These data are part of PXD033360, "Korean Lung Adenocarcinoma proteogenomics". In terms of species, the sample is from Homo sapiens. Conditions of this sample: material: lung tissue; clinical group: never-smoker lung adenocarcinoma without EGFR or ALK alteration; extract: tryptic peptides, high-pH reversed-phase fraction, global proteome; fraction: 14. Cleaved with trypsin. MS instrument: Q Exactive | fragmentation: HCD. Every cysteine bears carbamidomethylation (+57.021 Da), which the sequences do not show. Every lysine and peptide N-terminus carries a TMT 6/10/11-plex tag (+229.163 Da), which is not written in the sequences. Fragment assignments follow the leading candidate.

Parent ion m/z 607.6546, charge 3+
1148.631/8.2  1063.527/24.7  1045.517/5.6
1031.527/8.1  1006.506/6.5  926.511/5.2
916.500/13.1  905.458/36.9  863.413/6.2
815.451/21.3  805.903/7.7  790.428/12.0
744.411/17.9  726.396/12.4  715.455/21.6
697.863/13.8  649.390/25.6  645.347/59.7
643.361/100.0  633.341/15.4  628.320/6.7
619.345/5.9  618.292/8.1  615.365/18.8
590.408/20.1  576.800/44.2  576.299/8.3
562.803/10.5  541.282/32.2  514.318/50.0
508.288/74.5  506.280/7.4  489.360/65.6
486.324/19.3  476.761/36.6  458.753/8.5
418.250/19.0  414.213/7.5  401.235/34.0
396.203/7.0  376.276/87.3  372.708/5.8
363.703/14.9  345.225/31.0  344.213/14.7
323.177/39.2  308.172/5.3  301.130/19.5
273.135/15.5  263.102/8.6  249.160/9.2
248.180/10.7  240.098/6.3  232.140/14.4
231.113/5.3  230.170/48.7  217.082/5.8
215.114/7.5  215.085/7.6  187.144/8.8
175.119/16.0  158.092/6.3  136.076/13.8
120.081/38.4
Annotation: 120.081 immonium F; 136.076 immonium Y; 158.092 y1-NH3; 175.119 y1; 215.114 y2-NH3; 217.082 internal DT; 230.170 intact tag; 232.140 y2; 263.102 internal FD; 273.135 internal HY-CO; 301.130 internal HY; 308.172 internal GIH; 323.177 y5++; 344.213 b1; 345.225 y3; 401.235 b2; 414.213 internal IHY; 458.753 y8++; 486.324 a3; 508.288 y4; 514.318 b3; 615.365 a4; 628.320 y5-NH3; 643.361 b4; 645.347 y5; 790.428 b5; 815.451 y7; 905.458 b6; 916.500 y8; 1006.506 b7; 1031.527 y9; 1045.517 b8-H2O; 1063.527 b8
Peptide call: NGLEFDTGIHYIGR
Confidence in the match: near certain, 99%
Modified residues: only the fixed ones
Chemical formula: C79[13C]4H126N21[15N]O24
Monoisotopic mass: 1819.9420 Da
Share of listed intensity explained: 59%
Bonds covered: 13 of 13
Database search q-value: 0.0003
Taxon: Homo sapiens
Observed mass: 1819.942 Da
Residues the ladder does not order: none